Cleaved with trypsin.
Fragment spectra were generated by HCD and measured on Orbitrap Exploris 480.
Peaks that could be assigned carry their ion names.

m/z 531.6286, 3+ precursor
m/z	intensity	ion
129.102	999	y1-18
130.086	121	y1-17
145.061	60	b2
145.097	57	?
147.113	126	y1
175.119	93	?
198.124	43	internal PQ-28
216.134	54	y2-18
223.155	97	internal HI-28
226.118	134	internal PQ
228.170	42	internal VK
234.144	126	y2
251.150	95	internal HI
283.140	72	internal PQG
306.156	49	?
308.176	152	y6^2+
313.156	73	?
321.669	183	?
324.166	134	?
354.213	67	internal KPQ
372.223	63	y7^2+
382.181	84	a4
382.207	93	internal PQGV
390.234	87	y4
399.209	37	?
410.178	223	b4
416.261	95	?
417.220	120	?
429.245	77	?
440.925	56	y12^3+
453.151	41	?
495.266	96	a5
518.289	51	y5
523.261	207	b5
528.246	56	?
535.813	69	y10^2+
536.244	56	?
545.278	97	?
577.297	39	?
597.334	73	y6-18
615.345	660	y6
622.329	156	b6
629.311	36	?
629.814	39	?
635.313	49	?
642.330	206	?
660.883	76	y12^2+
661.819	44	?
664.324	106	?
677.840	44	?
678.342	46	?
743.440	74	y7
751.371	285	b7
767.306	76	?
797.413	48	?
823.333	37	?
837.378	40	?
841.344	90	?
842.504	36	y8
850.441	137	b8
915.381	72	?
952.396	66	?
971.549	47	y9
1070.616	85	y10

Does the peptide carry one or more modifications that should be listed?
No reportable modification.

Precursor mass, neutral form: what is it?
A neutral mass of 1591.864 Da follows from (m/z − 1.00728) × 3.

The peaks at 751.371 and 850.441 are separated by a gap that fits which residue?
A difference of 99.070 is observed; it matches valine (V), residue mass 99.068.

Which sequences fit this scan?
SGQHIVEVKPQGVSK - confident